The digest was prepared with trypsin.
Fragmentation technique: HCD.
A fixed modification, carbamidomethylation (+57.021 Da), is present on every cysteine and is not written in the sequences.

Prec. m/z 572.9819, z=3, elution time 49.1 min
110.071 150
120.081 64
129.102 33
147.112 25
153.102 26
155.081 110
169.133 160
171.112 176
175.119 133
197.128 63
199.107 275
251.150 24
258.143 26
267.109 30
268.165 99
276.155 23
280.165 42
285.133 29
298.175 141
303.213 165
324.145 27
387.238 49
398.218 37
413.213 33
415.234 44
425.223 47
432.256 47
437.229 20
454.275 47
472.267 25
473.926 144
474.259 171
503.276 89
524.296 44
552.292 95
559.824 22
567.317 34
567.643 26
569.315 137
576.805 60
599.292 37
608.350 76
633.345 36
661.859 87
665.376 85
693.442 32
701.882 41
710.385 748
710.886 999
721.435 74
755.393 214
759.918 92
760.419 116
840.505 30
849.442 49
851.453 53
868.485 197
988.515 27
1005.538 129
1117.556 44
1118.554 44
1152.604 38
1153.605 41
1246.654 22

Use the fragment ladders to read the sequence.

Neutral mass 1715.924 Da (precursor m/z 572.9819, 3+).

With water plus a proton (19.018) as the starting point, the y ladder from the C-terminus reads:
y1 175.119: +156.101 = R
y2 303.213: +128.094 = K
y3 432.256: +129.043 = E
y4 569.315: +137.059 = H
y5 755.393: +186.078 = W
y6 868.485: +113.092 = L/I
y7 1005.538: +137.053 = H
y8 1152.604: +147.066 = F
The last y ion falls 564.33 short of MH+, which corresponds to a gap of unknown composition

Reading from the N-terminal end, the b series starts at a proton (1.007):
b2 199.107: +198.100 = possibly P + T
b3 298.175: +99.068 = V

Given the precursor mass, the b ion at 298.175 and the y ion at 1152.604 break bonds that are 267.16 apart: a gap of unknown composition

That gives <198.100>V<267.16>FHLWHEKR; these steps do not settle the rest. I and L are not distinguished.

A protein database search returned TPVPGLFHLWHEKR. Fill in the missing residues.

TP accounts for the 198.100 gap (calc. 198.100).
PGL accounts for the 267.16 gap (calc. 267.158).
Its calculated mass is 1715.926 Da, and the precursor gives 1715.924.

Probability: 0.99
Assignments:
710.886: y11^2 isotope
710.385: y11^2
199.107: b2
755.393: y5
868.485: y6
171.112: a2
474.259: y11^3 isotope
303.213: y2
169.133: internal PV-CO
110.071: immonium H
473.926: y11^3
298.175: b3
569.315: y4
175.119: y1
1005.538: y7
760.419: y12^2 isotope
155.081: internal PG
268.165: internal PGL
552.292: y4-NH3
759.918: y12^2
503.276: y7^2
661.859: y10^2
665.376: internal PGLFHL
120.081: immonium F
197.128: internal PV
576.805: y8^2
851.453: y6-NH3
432.256: y3
415.234: y3-NH3
280.165: b3-H2O
1153.605: y8 isotope
1152.604: y8
398.218: internal LFH
633.345: y9^2
267.109: internal HE
285.133: internal FH
324.145: internal WH
988.515: y7-NH3
258.143: internal EK
251.150: internal HL
276.155: y4-H2O^2
437.229: internal HLW